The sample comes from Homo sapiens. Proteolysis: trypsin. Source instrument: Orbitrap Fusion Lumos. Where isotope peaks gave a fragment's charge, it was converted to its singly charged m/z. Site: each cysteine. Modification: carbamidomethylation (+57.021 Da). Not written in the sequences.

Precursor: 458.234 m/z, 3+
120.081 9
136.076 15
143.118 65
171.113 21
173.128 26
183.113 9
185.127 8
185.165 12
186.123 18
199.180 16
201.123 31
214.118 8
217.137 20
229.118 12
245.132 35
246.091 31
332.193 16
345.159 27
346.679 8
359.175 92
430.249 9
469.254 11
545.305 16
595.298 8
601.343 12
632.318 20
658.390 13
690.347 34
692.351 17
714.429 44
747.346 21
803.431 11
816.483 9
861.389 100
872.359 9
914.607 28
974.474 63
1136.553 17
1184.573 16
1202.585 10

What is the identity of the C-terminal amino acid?
Arginine, symbol R.

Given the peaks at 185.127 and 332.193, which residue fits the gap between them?
That is a gap of 147.066, so it matches phenylalanine (F) (residue mass 147.068).

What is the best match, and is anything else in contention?
GLEVINDYHFR(+10)
P(correct): 0.99

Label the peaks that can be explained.
* 120.081 = imm(F)
* 136.076 = imm(Y)
* 143.118 = a2+
* 171.113 = b2+
* 185.127 = y1+
* 332.193 = y2+
* 469.254 = y3+
* 632.318 = y4+
* 747.346 = y5+
* 861.389 = y6+
* 974.474 = y7+
* 1184.573 = y9-H2O+
* 1202.585 = y9+